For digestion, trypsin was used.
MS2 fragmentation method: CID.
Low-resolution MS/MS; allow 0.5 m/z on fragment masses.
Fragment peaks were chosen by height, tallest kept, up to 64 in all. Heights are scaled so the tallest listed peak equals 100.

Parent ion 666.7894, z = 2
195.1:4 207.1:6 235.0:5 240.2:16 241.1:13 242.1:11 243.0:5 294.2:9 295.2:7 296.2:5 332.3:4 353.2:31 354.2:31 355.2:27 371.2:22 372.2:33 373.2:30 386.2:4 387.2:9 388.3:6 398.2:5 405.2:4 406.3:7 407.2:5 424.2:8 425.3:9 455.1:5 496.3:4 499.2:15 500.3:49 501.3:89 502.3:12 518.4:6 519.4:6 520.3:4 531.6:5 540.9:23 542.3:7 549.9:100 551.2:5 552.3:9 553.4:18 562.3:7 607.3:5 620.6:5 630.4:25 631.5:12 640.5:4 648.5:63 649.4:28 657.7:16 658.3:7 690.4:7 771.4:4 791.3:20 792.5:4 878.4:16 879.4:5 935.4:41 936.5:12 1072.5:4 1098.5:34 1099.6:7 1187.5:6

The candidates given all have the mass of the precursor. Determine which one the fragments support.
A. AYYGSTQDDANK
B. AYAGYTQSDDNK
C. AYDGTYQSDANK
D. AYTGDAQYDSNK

AYYGSTQDDANK, labeled A.

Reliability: 99%
Matched peaks: 207.1: a2+ | 235.0: b2+ | 332.3: y3+ | 387.2: y7-H2O++ | 398.2: b3+ | 455.1: b4+ | 540.9: y10-H2O++ | 542.3: b5+ | 549.9: y10++ | 562.3: y5+ | 657.7: precursor-H2O++ | 690.4: y6+ | 771.4: b7+ | 791.3: y7+ | 792.5: y7+ 13C | 878.4: y8+ | 879.4: y8+ 13C | 935.4: y9+ | 936.5: y9+ 13C | 1072.5: b10+ | 1098.5: y10+ | 1099.6: y10+ 13C